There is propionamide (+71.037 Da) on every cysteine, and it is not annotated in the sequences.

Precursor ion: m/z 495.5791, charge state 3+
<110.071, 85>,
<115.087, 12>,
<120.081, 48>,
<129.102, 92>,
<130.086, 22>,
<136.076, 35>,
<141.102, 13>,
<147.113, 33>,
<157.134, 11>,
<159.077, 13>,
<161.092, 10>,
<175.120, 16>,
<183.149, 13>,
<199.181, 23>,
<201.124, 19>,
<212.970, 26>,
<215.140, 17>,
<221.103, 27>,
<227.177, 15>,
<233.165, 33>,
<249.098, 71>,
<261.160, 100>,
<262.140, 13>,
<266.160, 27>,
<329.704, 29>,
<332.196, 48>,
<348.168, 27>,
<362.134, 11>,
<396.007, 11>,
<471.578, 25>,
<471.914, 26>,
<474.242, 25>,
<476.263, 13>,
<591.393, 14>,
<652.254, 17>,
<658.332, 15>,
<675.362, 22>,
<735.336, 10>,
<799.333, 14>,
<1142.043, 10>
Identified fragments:
m/z 147.113: y1 +K
m/z 262.140: y2 +D
m/z 652.254: y5 +NM(ox)E
m/z 799.333: y6 +F
m/z 249.098: b2 +(pyro)-QH
m/z 348.168: b3 +V
m/z 476.263: b4 +K
m/z 129.102: y1-H2O
m/z 130.086: y1-NH3
m/z 735.336: y6-CH4SO
m/z 221.103: a2
m/z 110.071: immonium H
m/z 120.081: immonium F
Interpretation: (pyro)-QHVKPLFNM(ox)EDK, probability 99%
Mods: cyclisation to pyroglutamate on the N-terminus and oxidation on M9
Molecular formula: C66H101N17O20S
Precursor error: +1.7 ppm

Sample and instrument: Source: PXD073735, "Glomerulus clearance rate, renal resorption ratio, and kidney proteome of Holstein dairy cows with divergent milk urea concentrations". Organism: Bos taurus. Sample conditions: strain: German Holstein; material: kidney cortex and medulla; medium: total mixed ration, 15% crude protein. The digestion used trypsin. What were the spectra measured on? Q Exactive HF.